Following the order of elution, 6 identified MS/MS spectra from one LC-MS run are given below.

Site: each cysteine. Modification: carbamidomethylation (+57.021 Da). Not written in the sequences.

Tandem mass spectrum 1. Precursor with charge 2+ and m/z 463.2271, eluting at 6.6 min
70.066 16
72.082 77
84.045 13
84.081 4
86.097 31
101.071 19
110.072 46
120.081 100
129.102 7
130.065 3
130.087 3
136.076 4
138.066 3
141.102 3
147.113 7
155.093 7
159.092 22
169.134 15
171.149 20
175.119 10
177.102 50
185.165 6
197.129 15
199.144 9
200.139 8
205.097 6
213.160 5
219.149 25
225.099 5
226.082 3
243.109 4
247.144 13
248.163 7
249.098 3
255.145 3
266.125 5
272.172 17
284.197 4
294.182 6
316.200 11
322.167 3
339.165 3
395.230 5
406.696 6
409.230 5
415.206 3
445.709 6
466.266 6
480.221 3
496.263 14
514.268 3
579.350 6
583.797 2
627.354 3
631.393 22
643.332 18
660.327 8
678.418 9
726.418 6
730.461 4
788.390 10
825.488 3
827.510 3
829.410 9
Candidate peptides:
#1 HQEEINR (good)
Ions assigned:
70.066 16 none
72.082 77 none
84.045 13 E-H2O immonium
84.081 4 none
86.097 31 L/I immonium
101.071 19 Q immonium
110.072 46 H immonium
120.081 100 none
129.102 7 none
130.065 3 none
130.087 3 none
136.076 4 none
138.066 3 none
141.102 3 none
147.113 7 none
155.093 7 none
159.092 22 none
169.134 15 none
171.149 20 none
175.119 10 y1
177.102 50 none
185.165 6 none
197.129 15 none
199.144 9 none
200.139 8 none
205.097 6 none
213.160 5 none
219.149 25 none
225.099 5 none
226.082 3 none
243.109 4 none
247.144 13 none
248.163 7 none
249.098 3 b2-NH3
255.145 3 none
266.125 5 b2
272.172 17 none
284.197 4 none
294.182 6 none
316.200 11 none
322.167 3 none
339.165 3 none
395.230 5 none
406.696 6 none
409.230 5 none
415.206 3 none
445.709 6 none
466.266 6 none
480.221 3 none
496.263 14 none
514.268 3 y4-NH3
579.350 6 none
583.797 2 none
627.354 3 none
631.393 22 none
643.332 18 none
660.327 8 y5
678.418 9 none
726.418 6 none
730.461 4 none
788.390 10 y6
825.488 3 none
827.510 3 none
829.410 9 none
Probable second peptide in the scan: VFVIAFTK/2 at m/z 462.78, with y1 147.113, b2 247.144, y2 248.163, y3 395.230, y4 466.266, y5 579.350, y6 678.418, y7 825.488

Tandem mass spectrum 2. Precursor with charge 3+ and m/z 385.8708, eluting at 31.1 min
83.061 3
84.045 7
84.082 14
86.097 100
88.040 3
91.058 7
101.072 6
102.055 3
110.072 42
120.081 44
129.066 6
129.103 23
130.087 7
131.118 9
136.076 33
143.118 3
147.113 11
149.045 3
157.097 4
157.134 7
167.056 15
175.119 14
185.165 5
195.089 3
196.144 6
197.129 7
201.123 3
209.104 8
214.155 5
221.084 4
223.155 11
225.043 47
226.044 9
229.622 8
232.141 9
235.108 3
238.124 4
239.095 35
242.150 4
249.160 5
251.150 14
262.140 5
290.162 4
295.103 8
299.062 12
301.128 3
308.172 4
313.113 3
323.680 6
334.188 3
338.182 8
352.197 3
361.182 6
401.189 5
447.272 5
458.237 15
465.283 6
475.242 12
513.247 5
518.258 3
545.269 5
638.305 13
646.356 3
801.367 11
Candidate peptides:
#1 LQIYYHYR (firm)
Ions assigned:
83.061 3 none
84.045 7 Q-NH3 immonium
84.082 14 none
86.097 100 L/I immonium
88.040 3 none
91.058 7 none
101.072 6 Q immonium
102.055 3 none
110.072 42 H immonium
120.081 44 none
129.066 6 none
129.103 23 none
130.087 7 none
131.118 9 none
136.076 33 Y immonium
143.118 3 none
147.113 11 none
149.045 3 none
157.097 4 none
157.134 7 none
167.056 15 none
175.119 14 y1
185.165 5 none
195.089 3 none
196.144 6 none
197.129 7 none
201.123 3 none
209.104 8 none
214.155 5 a2
221.084 4 none
223.155 11 none
225.043 47 none
226.044 9 none
229.622 8 none
232.141 9 none
235.108 3 none
238.124 4 y3++
239.095 35 none
242.150 4 b2
249.160 5 none
251.150 14 none
262.140 5 none
290.162 4 none
295.103 8 none
299.062 12 none
301.128 3 none
308.172 4 none
313.113 3 none
323.680 6 none
334.188 3 none
338.182 8 y2
352.197 3 none
361.182 6 none
401.189 5 y5++
447.272 5 none
458.237 15 none
465.283 6 none
475.242 12 y3
513.247 5 y7-NH3++
518.258 3 none
545.269 5 none
638.305 13 y4
646.356 3 none
801.367 11 y5

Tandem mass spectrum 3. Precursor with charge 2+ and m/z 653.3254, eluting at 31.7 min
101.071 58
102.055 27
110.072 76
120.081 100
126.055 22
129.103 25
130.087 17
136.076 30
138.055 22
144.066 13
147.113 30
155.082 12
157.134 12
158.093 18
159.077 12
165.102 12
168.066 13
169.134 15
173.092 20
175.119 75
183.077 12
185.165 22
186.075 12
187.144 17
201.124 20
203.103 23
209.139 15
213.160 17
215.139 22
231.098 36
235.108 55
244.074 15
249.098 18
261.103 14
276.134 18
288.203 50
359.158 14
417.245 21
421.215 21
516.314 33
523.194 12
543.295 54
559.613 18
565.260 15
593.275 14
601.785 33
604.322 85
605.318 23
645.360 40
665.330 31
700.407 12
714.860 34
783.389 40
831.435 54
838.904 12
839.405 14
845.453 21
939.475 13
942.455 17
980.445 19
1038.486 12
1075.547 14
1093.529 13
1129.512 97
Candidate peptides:
#1 TETEQIPFNAR (good)
Ions assigned:
101.071 58 Q immonium
102.055 27 E immonium
110.072 76 none
120.081 100 F immonium
126.055 22 none
129.103 25 none
130.087 17 none
136.076 30 none
138.055 22 none
144.066 13 none
147.113 30 none
155.082 12 none
157.134 12 none
158.093 18 y1-NH3
159.077 12 none
165.102 12 none
168.066 13 none
169.134 15 none
173.092 20 none
175.119 75 y1
183.077 12 none
185.165 22 none
186.075 12 none
187.144 17 none
201.124 20 none
203.103 23 a2
209.139 15 none
213.160 17 none
215.139 22 none
231.098 36 b2
235.108 55 none
244.074 15 none
249.098 18 none
261.103 14 none
276.134 18 none
288.203 50 none
359.158 14 internal TEQ
417.245 21 none
421.215 21 none
516.314 33 none
523.194 12 none
543.295 54 none
559.613 18 none
565.260 15 none
593.275 14 none
601.785 33 none
604.322 85 y5
605.318 23 none
645.360 40 none
665.330 31 none
700.407 12 none
714.860 34 none
783.389 40 none
831.435 54 none
838.904 12 none
839.405 14 none
845.453 21 y7
939.475 13 none
942.455 17 none
980.445 19 none
1038.486 12 none
1075.547 14 y9
1093.529 13 none
1129.512 97 none

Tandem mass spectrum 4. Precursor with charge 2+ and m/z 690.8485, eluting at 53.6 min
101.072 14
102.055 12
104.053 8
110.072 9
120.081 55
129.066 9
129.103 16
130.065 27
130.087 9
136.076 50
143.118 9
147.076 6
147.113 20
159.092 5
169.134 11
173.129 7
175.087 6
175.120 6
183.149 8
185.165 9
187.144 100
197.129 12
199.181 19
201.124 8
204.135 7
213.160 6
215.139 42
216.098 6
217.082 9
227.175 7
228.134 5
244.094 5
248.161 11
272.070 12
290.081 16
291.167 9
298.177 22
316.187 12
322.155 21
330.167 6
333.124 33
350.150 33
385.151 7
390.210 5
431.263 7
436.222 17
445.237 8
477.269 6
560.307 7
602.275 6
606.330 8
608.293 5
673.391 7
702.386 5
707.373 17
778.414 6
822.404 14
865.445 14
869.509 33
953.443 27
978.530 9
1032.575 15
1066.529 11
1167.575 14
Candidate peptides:
#1 ECIISGMLSVSGK (good)
Ions assigned:
101.072 14 none
102.055 12 a1
104.053 8 M immonium
110.072 9 none
120.081 55 none
129.066 9 none
129.103 16 y1-H2O
130.065 27 none
130.087 9 y1-NH3
136.076 50 none
143.118 9 none
147.076 6 none
147.113 20 y1
159.092 5 none
169.134 11 none
173.129 7 none
175.087 6 none
175.120 6 none
183.149 8 none
185.165 9 none
187.144 100 none
197.129 12 none
199.181 19 none
201.124 8 none
204.135 7 y2
213.160 6 none
215.139 42 none
216.098 6 none
217.082 9 none
227.175 7 none
228.134 5 none
244.094 5 none
248.161 11 none
272.070 12 b2-H2O
290.081 16 b2
291.167 9 y3
298.177 22 none
316.187 12 none
322.155 21 none
330.167 6 none
333.124 33 none
350.150 33 none
385.151 7 b3-H2O
390.210 5 none
431.263 7 none
436.222 17 none
445.237 8 none
477.269 6 y5
560.307 7 none
602.275 6 none
606.330 8 none
608.293 5 none
673.391 7 none
702.386 5 none
707.373 17 none
778.414 6 y8
822.404 14 none
865.445 14 y9
869.509 33 none
953.443 27 none
978.530 9 y10
1032.575 15 none
1066.529 11 none
1167.575 14 none

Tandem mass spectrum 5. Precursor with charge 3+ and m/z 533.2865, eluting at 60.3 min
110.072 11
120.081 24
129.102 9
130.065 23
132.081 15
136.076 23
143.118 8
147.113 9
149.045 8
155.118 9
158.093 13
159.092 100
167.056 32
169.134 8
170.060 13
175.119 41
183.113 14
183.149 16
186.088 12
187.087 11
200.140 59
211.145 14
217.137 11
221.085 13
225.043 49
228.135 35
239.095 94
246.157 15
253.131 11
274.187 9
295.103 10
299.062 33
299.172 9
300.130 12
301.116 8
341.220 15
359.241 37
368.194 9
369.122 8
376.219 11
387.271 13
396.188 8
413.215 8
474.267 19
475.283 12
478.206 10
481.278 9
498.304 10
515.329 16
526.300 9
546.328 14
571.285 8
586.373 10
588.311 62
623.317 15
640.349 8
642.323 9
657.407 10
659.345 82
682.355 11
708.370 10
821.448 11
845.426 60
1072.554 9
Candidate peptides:
#1 NLINAGGIWANDIAR (firm)
Ions assigned:
110.072 11 none
120.081 24 none
129.102 9 none
130.065 23 none
132.081 15 none
136.076 23 none
143.118 8 none
147.113 9 none
149.045 8 none
155.118 9 none
158.093 13 y1-NH3
159.092 100 W immonium
167.056 32 none
169.134 8 none
170.060 13 none
175.119 41 y1
183.113 14 none
183.149 16 none
186.088 12 internal NA
187.087 11 none
200.140 59 a2
211.145 14 none
217.137 11 none
221.085 13 none
225.043 49 none
228.135 35 b2
239.095 94 none
246.157 15 y2
253.131 11 none
274.187 9 none
295.103 10 none
299.062 33 none
299.172 9 internal INA
300.130 12 internal NAGG
301.116 8 internal AND
341.220 15 b3
359.241 37 y3
368.194 9 none
369.122 8 none
376.219 11 none
387.271 13 none
396.188 8 none
413.215 8 none
474.267 19 y4
475.283 12 none
478.206 10 none
481.278 9 none
498.304 10 a5
515.329 16 none
526.300 9 b5
546.328 14 none
571.285 8 y5-NH3
586.373 10 none
588.311 62 y5
623.317 15 b7-NH3
640.349 8 b7
642.323 9 y6-NH3
657.407 10 none
659.345 82 y6
682.355 11 none
708.370 10 none
821.448 11 none
845.426 60 y7
1072.554 9 y10

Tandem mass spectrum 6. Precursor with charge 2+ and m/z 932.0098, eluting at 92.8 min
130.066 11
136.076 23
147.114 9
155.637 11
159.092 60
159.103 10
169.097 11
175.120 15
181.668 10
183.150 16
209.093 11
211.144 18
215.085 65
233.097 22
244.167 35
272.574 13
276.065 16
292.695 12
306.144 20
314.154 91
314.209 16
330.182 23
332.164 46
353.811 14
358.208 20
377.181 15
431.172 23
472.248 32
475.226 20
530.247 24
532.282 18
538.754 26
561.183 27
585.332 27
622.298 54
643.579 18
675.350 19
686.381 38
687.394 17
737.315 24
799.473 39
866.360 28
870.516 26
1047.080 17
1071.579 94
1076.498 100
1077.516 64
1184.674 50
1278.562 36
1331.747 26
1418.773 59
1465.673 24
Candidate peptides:
#1 MTVLSFISNALTLNNPK (firm)
Ions assigned:
130.066 11 none
136.076 23 none
147.114 9 y1
155.637 11 none
159.092 60 none
159.103 10 none
169.097 11 none
175.120 15 none
181.668 10 none
183.150 16 none
209.093 11 none
211.144 18 none
215.085 65 b2-H2O
233.097 22 b2
244.167 35 y2
272.574 13 none
276.065 16 none
292.695 12 none
306.144 20 none
314.154 91 b3-H2O
314.209 16 internal TVL
330.182 23 none
332.164 46 b3
353.811 14 none
358.208 20 y3
377.181 15 none
431.172 23 none
472.248 32 y4
475.226 20 none
530.247 24 none
532.282 18 b5
538.754 26 none
561.183 27 none
585.332 27 y5
622.298 54 none
643.579 18 none
675.350 19 none
686.381 38 y6
687.394 17 none
737.315 24 none
799.473 39 y7
866.360 28 none
870.516 26 y8
1047.080 17 none
1071.579 94 y10
1076.498 100 none
1077.516 64 none
1184.674 50 y11
1278.562 36 none
1331.747 26 y12
1418.773 59 y13
1465.673 24 none

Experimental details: The peptides come from proteins digested with trypsin. Fragmentation mode: HCD.